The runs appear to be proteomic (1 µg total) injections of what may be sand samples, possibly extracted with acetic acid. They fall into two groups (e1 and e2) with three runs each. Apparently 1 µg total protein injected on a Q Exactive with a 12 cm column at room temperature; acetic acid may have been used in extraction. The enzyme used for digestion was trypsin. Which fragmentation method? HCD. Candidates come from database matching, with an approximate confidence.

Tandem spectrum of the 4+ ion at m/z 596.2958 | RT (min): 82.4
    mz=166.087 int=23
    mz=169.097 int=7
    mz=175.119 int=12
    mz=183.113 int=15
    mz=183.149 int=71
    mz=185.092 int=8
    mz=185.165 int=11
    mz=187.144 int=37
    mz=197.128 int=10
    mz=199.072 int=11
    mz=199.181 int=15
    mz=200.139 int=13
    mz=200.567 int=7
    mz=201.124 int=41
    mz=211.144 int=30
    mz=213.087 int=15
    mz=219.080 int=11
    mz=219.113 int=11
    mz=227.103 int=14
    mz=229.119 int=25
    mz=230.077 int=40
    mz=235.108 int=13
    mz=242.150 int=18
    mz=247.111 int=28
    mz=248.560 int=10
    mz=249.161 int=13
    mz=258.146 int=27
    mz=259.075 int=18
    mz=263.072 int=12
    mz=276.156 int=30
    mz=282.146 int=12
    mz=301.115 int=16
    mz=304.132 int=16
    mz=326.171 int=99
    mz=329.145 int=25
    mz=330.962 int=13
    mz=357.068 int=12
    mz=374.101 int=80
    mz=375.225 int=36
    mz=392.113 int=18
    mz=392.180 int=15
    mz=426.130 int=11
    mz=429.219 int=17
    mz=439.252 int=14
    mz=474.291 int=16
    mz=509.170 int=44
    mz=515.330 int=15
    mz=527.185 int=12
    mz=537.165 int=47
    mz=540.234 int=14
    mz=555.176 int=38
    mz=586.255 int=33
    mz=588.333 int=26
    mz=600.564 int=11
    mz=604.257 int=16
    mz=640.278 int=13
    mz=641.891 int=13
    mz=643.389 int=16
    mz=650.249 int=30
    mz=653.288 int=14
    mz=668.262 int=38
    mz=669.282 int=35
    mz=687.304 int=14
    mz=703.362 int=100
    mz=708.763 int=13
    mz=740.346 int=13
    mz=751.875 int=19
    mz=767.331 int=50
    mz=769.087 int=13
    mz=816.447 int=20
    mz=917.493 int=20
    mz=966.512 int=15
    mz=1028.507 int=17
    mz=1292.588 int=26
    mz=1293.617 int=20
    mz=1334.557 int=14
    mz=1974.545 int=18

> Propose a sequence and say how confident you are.
#1 EM(+15.99)DYIVLPIDMETIDNVVEK (confident, 99%)

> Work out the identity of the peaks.
b2-CH4SO+ = 213.087; y2-H2O+ = 258.146; b2-H2O+ = 259.075; y2+ = 276.156; internal-PID = 326.171; internal-DNV = 329.145; b3-H2O+ = 374.101; y3+ = 375.225; b3+ = 392.113; internal-DYI = 392.180; internal-M(+15.99)DY = 426.130; internal-LPID = 439.252; y4+ = 474.291; a4+ = 527.185; b4-H2O+ = 537.165; b4+ = 555.176; internal-PIDME = 586.255; y5+ = 588.333; b5-H2O+ = 650.249; b5+ = 668.262; internal-PIDMET = 687.304; y6+ = 703.362; y13++ = 751.875; b6+ = 767.331; y7+ = 816.447; y8+ = 917.493

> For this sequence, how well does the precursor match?
theoretical_mz=596.2918; error=+6.7 ppm.

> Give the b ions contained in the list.
b3, b4, b5 and b6.

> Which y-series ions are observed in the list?
y2, y3, y4, y5, y6, y7, y8 and y13.